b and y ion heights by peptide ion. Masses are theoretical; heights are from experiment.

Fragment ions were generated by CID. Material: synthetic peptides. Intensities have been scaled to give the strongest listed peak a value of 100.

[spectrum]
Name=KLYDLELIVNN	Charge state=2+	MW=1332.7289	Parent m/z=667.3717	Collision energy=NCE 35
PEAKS
1. 242.186 ... 1 b2
2. 247.104 ... 8 y2
3. 317.184 ... 1 b5++
4. 346.172 ... 20 y3
5. 405.250 ... 3 b3
6. 438.247 ... 2 b7++
7. 459.256 ... 8 y4
8. 494.789 ... 9 b8++
9. 520.277 ... 4 b4
10. 544.324 ... 18 b9++
11. 572.340 ... 10 y5
12. 601.345 ... 10 b10++
13. 633.361 ... 15 b5
14. 701.383 ... 5 y6
15. 762.403 ... 22 b6
16. 814.467 ... 1 y7
17. 875.487 ... 33 b7
18. 929.494 ... 1 y8
19. 988.571 ... 100 b8
20. 1087.640 ... 51 b9
21. 1092.557 ... 2 y9
22. 1201.683 ... 3 b10
23. 1205.641 ... 1 y10

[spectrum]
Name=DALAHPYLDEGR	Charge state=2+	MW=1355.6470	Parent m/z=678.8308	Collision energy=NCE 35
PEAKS
1. 187.071 ... 1 b2
2. 232.140 ... 4 y2
3. 300.155 ... 5 b3
4. 361.183 ... 12 y3
5. 371.193 ... 2 b4
6. 376.682 ... 1 y6++
7. 384.687 ... 1 b7++
8. 425.209 ... 2 y7++
9. 441.229 ... 1 b8++
10. 476.210 ... 2 y4
11. 493.738 ... 14 y8++
12. 508.251 ... 25 b5
13. 529.257 ... 5 y9++
14. 563.264 ... 1 b10++
15. 585.799 ... 6 y10++
16. 589.294 ... 2 y5
17. 591.775 ... 1 b11++
18. 605.304 ... 1 b6
19. 621.317 ... 12 y11++
20. 752.357 ... 6 y6
21. 768.367 ... 1 b7
22. 849.410 ... 100 y7
23. 881.452 ... 2 b8
24. 986.469 ... 19 y8
25. 996.479 ... 14 b9
26. 1057.506 ... 6 y9
27. 1125.521 ... 6 b10
28. 1170.590 ... 1 y10
29. 1182.543 ... 1 b11

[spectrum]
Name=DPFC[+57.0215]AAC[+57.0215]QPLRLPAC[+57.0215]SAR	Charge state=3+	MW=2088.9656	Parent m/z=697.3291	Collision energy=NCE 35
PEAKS
1. 213.087 ... 2 b2
2. 246.156 ... 1 y2
3. 331.158 ... 1 y6++
4. 333.188 ... 1 y3
5. 360.155 ... 12 b3
6. 465.751 ... 6 y8++
7. 493.219 ... 1 y4
8. 520.186 ... 13 b4
9. 522.293 ... 2 y9++
10. 564.256 ... 1 y5
11. 570.819 ... 22 y10++
12. 591.223 ... 11 b5
13. 634.848 ... 12 y11++
14. 658.797 ... 25 b11++
15. 661.309 ... 19 y6
16. 662.260 ... 16 b6
17. 714.864 ... 35 y12++
18. 715.339 ... 35 b12++
19. 750.382 ... 63 y13++
20. 763.866 ... 1 b13++
21. 774.393 ... 2 y7
22. 785.901 ... 100 y14++
23. 799.384 ... 1 b14++
24. 822.291 ... 3 b7
25. 865.916 ... 90 y15++
26. 939.450 ... 36 y16++
27. 950.349 ... 6 b8
28. 1043.578 ... 1 y9
29. 1047.402 ... 1 b9
30. 1160.486 ... 1 b10
31. 1316.587 ... 1 b11
32. 1429.672 ... 1 b12

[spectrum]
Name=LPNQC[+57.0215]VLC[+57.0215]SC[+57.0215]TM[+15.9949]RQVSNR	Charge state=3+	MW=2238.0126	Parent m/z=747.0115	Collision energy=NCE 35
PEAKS
1. 211.144 ... 1 b2
2. 238.135 ... 1 y4++
3. 289.162 ... 2 y2
4. 302.164 ... 1 y5++
5. 325.187 ... 4 b3
6. 376.194 ... 5 y3
7. 380.215 ... 2 y6++
8. 453.246 ... 9 b4
9. 475.262 ... 4 y4
10. 504.256 ... 9 y8++
11. 584.271 ... 8 y9++
12. 603.321 ... 6 y5
13. 613.276 ... 6 b5
14. 627.788 ... 23 y10++
15. 707.803 ... 47 y11++
16. 712.345 ... 18 b6
17. 764.345 ... 63 y12++
18. 813.879 ... 58 y13++
19. 818.857 ... 4 b13++
20. 825.429 ... 5 b7
21. 893.894 ... 100 y14++
22. 906.457 ... 2 y7
23. 932.420 ... 8 b15++
24. 957.924 ... 55 y15++
25. 985.459 ... 4 b8
26. 1007.505 ... 12 y8
27. 1014.945 ... 94 y16++
28. 1063.472 ... 14 y17++
29. 1072.491 ... 2 b9
30. 1232.522 ... 3 b10
31. 1254.568 ... 1 y10
32. 1333.570 ... 1 b11
33. 1626.751 ... 1 y13

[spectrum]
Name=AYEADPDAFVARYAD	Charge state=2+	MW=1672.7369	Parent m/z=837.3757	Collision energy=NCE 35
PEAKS
1. 235.108 ... 1 b2
2. 364.150 ... 9 b3
3. 368.145 ... 3 y3
4. 421.214 ... 1 y7++
5. 435.187 ... 6 b4
6. 514.246 ... 1 y9++
7. 524.246 ... 14 y4
8. 550.214 ... 24 b5
9. 562.772 ... 3 y10++
10. 595.283 ... 29 y5
11. 620.286 ... 1 y11++
12. 647.267 ... 3 b6
13. 653.807 ... 10 b12++
14. 655.804 ... 1 y12++
15. 694.352 ... 21 y6
16. 720.326 ... 9 y13++
17. 735.338 ... 16 b13++
18. 762.294 ... 8 b7
19. 770.857 ... 77 b14++
20. 801.857 ... 3 y14++
21. 841.420 ... 5 y7
22. 912.457 ... 8 y8
23. 980.400 ... 16 b9
24. 1027.484 ... 3 y9
25. 1079.468 ... 17 b10
26. 1124.537 ... 100 y10
27. 1150.505 ... 9 b11
28. 1239.564 ... 20 y11
29. 1306.606 ... 10 b12
30. 1310.601 ... 15 y12
31. 1439.644 ... 4 y13
32. 1469.670 ... 1 b13
33. 1540.707 ... 1 b14
34. 1602.707 ... 1 y14

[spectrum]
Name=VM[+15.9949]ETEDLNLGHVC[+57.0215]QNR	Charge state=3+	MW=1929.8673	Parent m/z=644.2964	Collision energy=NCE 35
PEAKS
1. 247.111 ... 7 b2
2. 289.129 ... 1 y4++
3. 289.162 ... 1 y2
4. 376.154 ... 3 b3
5. 407.193 ... 1 y6++
6. 417.220 ... 1 y3
7. 435.704 ... 1 y7++
8. 477.201 ... 2 b4
9. 492.246 ... 2 y8++
10. 549.267 ... 3 y9++
11. 577.251 ... 4 y4
12. 605.809 ... 15 y10++
13. 663.323 ... 8 y11++
14. 676.320 ... 2 y5
15. 677.819 ... 2 b12++
16. 721.271 ... 2 b6
17. 727.844 ... 11 y12++
18. 757.834 ... 1 b13++
19. 778.368 ... 29 y13++
20. 813.378 ... 2 y6
21. 821.864 ... 1 b14++
22. 834.355 ... 29 b7
23. 842.889 ... 100 y14++
24. 870.400 ... 4 y7
25. 878.885 ... 1 b15++
26. 916.407 ... 9 y15++
27. 948.398 ... 1 b8
28. 983.484 ... 1 y8
29. 1061.482 ... 1 b9
30. 1097.527 ... 1 y9
31. 1118.503 ... 1 b10
32. 1210.611 ... 1 y10
33. 1255.562 ... 1 b11
34. 1325.638 ... 1 y11

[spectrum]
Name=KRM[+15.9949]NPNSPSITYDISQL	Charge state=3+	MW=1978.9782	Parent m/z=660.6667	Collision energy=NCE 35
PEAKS
1. 260.160 ... 2 y2
2. 273.644 ... 1 b4++
3. 285.203 ... 1 b2
4. 322.171 ... 1 b5++
5. 347.193 ... 5 y3
6. 379.192 ... 1 b6++
7. 422.708 ... 1 b7++
8. 432.239 ... 1 b3
9. 460.277 ... 1 y4
10. 471.235 ... 1 b8++
11. 546.282 ... 3 b4
12. 571.293 ... 11 b10++
13. 575.304 ... 2 y5
14. 621.817 ... 7 b11++
15. 643.334 ... 5 b5
16. 703.348 ... 5 b12++
17. 738.367 ... 2 y6
18. 757.377 ... 1 b6
19. 760.862 ... 41 b13++
20. 817.404 ... 100 b14++
21. 839.415 ... 3 y7
22. 844.409 ... 1 b7
23. 860.920 ... 37 b15++
24. 924.949 ... 73 b16++
25. 952.499 ... 1 y8
26. 1028.494 ... 1 b9
27. 1039.531 ... 1 y9
28. 1136.583 ... 1 y10
29. 1223.615 ... 1 y11
30. 1434.711 ... 1 y13

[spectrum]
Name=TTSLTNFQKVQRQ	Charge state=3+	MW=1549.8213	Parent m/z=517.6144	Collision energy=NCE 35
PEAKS
1. 147.076 ... 1 y1
2. 203.103 ... 5 b2
3. 216.122 ... 1 y3++
4. 265.656 ... 1 y4++
5. 290.135 ... 1 b3
6. 303.178 ... 1 y2
7. 329.703 ... 1 y5++
8. 393.733 ... 1 y6++
9. 403.219 ... 1 b4
10. 431.236 ... 1 y3
11. 467.267 ... 1 y7++
12. 504.266 ... 1 b5
13. 511.269 ... 1 b9++
14. 524.288 ... 2 y8++
15. 530.305 ... 1 y4
16. 560.803 ... 1 b10++
17. 574.812 ... 6 y9++
18. 618.309 ... 1 b6
19. 624.833 ... 1 b11++
20. 631.354 ... 4 y10++
21. 658.399 ... 1 y5
22. 674.870 ... 100 y11++
23. 702.883 ... 1 b12++
24. 725.394 ... 2 y12++
25. 765.378 ... 1 b7
26. 786.458 ... 1 y6
27. 893.436 ... 1 b8
28. 933.526 ... 1 y7
29. 1021.531 ... 1 b9
30. 1047.569 ... 1 y8
31. 1120.600 ... 1 b10

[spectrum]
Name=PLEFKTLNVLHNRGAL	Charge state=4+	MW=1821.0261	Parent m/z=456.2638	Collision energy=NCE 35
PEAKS
1. 132.102 ... 1 y1
2. 203.139 ... 2 y2
3. 208.634 ... 1 y4++
4. 211.144 ... 15 b2
5. 223.126 ... 1 y6+++
6. 260.160 ... 1 y3
7. 260.821 ... 1 y7+++
8. 265.656 ... 1 y5++
9. 293.843 ... 1 y8+++
10. 308.179 ... 4 b5++
11. 331.858 ... 1 y9+++
12. 334.185 ... 16 y6++
13. 340.187 ... 25 b3
14. 369.552 ... 5 y10+++
15. 390.727 ... 12 y7++
16. 403.235 ... 15 y11+++
17. 415.245 ... 4 b7++
18. 416.262 ... 6 y4
19. 431.584 ... 20 b11+++
20. 440.262 ... 15 y8++
21. 445.933 ... 6 y12+++
22. 472.266 ... 3 b8++
23. 487.255 ... 15 b4
24. 494.956 ... 64 y13+++
25. 497.283 ... 30 y9++
26. 521.632 ... 17 b13+++
27. 521.800 ... 17 b9++
28. 530.305 ... 24 y5
29. 537.970 ... 55 y14+++
30. 540.639 ... 2 b14+++
31. 553.825 ... 71 y10++
32. 564.318 ... 28 b15+++
33. 575.665 ... 100 y15+++
34. 578.342 ... 8 b10++
35. 604.349 ... 41 y11++
36. 615.350 ... 30 b5
37. 646.872 ... 1 b11++
38. 667.363 ... 31 y6
39. 668.396 ... 17 y12++
40. 716.398 ... 1 b6
41. 741.931 ... 8 y13++
42. 780.448 ... 10 y7
43. 806.452 ... 1 y14++
44. 810.454 ... 1 b14++
45. 829.482 ... 1 b7
46. 862.994 ... 1 y15++
47. 879.516 ... 1 y8
48. 943.525 ... 1 b8
49. 993.559 ... 1 y9
50. 1042.593 ... 1 b9

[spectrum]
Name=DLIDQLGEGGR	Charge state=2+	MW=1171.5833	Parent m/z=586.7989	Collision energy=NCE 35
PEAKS
1. 175.119 ... 1 y1
2. 229.118 ... 26 b2
3. 232.140 ... 3 y2
4. 238.117 ... 1 y5++
5. 289.162 ... 22 y3
6. 342.202 ... 23 b3
7. 358.688 ... 4 y7++
8. 416.201 ... 1 y8++
9. 418.204 ... 16 y4
10. 457.229 ... 13 b4
11. 472.743 ... 46 y9++
12. 475.226 ... 88 y5
13. 529.285 ... 2 y10++
14. 698.372 ... 50 b6
15. 716.369 ... 20 y7
16. 755.393 ... 10 b7
17. 831.396 ... 100 y8
18. 884.436 ... 19 b8
19. 941.457 ... 4 b9
20. 944.480 ... 25 y9
21. 998.479 ... 3 b10